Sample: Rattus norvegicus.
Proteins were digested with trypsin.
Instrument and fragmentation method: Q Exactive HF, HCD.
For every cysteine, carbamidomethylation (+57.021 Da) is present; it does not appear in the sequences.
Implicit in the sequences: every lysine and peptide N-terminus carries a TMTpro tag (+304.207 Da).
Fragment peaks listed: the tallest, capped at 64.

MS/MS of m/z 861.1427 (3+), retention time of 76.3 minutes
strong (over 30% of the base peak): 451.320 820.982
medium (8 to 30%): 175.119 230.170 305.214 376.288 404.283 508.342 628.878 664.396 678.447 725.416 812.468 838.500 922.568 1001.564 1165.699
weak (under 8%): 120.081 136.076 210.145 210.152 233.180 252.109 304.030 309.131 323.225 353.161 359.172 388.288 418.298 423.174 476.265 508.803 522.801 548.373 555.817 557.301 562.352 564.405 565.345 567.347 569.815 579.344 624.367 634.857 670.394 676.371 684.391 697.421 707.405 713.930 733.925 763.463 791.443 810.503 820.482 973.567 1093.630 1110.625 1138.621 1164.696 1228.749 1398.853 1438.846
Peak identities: 451.32 (y1); 564.41 (y2); 678.45 (y3); 922.57 (y5); 1093.63 (y7); 404.28 (b1); 567.35 (b2); 624.37 (b3); 725.42 (b4); 838.50 (b5); 1001.56 (b6); 1138.62 (b7); 569.82 (b7^2); 676.37 (b9^2); 707.41 (b4-H2O); 820.48 (b5-H2O); 376.29 (a1); 697.42 (a4); 810.50 (a5); 973.57 (a6); 1110.63 (a7); 309.13 (NHG internal); 359.17 (NPF internal); 423.17 (NHGN internal); 120.08 (imm(F)); 136.08 (imm(Y)); 305.21 (whole tag)
Leading candidate: VYGTIYHVNHGNPFNLK
Probability: 99%
Modifications: only the fixed ones
Chemical formula: C108[13C]14H183N27[15N]4O30
Calculated monoisotopic mass: 2580.4098 Da
Precursor error: -1.4 ppm
Share of listed intensity explained: 41%
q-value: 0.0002
Source protein: Glycine N-acyltransferase (Glyat, Q5PQT3)
Position in protein: 28-44